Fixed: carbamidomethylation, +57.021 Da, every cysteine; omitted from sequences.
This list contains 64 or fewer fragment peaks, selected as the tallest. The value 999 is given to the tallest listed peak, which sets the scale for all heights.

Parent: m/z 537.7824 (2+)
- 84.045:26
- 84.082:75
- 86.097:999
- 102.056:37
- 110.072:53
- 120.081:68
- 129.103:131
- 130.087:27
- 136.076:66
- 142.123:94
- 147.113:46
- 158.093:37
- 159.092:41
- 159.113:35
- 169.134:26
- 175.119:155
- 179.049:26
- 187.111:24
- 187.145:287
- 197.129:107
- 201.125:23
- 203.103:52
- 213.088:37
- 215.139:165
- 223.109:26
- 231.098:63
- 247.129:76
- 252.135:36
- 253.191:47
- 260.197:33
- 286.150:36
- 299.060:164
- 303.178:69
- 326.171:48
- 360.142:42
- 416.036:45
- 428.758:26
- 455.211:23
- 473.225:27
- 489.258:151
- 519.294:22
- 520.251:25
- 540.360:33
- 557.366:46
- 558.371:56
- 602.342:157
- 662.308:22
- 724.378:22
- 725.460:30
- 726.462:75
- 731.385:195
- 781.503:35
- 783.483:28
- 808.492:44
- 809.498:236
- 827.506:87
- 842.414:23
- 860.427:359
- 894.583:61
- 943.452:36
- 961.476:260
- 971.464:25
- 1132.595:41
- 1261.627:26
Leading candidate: ITEELWQR
Assignment confidence: 0.99
Modifications: none
Bonds covered: 7 of 7
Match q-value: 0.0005
Neutral mass: 1073.550 Da
Cleavage: one end was not made by the enzyme
Stretches of unproven order: none
Annotated peaks:
- 84.045:26 imm. E-H2O
- 84.082:75 n/a
- 86.097:999 imm. L/I
- 102.056:37 imm. E
- 110.072:53 n/a
- 120.081:68 n/a
- 129.103:131 n/a
- 130.087:27 n/a
- 136.076:66 n/a
- 142.123:94 n/a
- 147.113:46 n/a
- 158.093:37 y1-NH3
- 159.092:41 imm. W
- 159.113:35 n/a
- 169.134:26 n/a
- 175.119:155 y1
- 179.049:26 n/a
- 187.111:24 n/a
- 187.145:287 a2
- 197.129:107 b2-H2O
- 201.125:23 n/a
- 203.103:52 internal TE-CO
- 213.088:37 internal TE-H2O
- 215.139:165 b2
- 223.109:26 n/a
- 231.098:63 internal TE
- 247.129:76 n/a
- 252.135:36 n/a
- 253.191:47 n/a
- 260.197:33 n/a
- 286.150:36 y2-NH3
- 299.060:164 n/a
- 303.178:69 y2
- 326.171:48 b3-H2O
- 360.142:42 internal TEE
- 416.036:45 n/a
- 428.758:26 n/a
- 455.211:23 b4-H2O
- 473.225:27 b4
- 489.258:151 y3
- 519.294:22 n/a
- 520.251:25 n/a
- 540.360:33 n/a
- 557.366:46 n/a
- 558.371:56 n/a
- 602.342:157 y4
- 662.308:22 n/a
- 724.378:22 n/a
- 725.460:30 n/a
- 726.462:75 n/a
- 731.385:195 y5
- 781.503:35 n/a
- 783.483:28 n/a
- 808.492:44 n/a
- 809.498:236 n/a
- 827.506:87 n/a
- 842.414:23 y6-H2O
- 860.427:359 y6
- 894.583:61 n/a
- 943.452:36 n/a
- 961.476:260 y7
- 971.464:25 n/a
- 1132.595:41 n/a
- 1261.627:26 n/a

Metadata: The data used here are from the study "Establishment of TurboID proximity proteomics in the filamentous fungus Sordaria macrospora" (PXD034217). Taxonomy: Sordaria macrospora. Sample conditions: material: mycelium; medium: Sordaria Westergaard's medium with 50 nM biotin and 40 mg/L arginine; time: 4 days growth; treatment: biotin boost 10 µM, 30 min; extract: biotin affinity purification (Strep-Tactin). Cleaved with trypsin. Instrument of acquisition: Q Exactive HF. Multiply charged fragments may be listed at their singly charged m/z, since the data were charge-deconvoluted.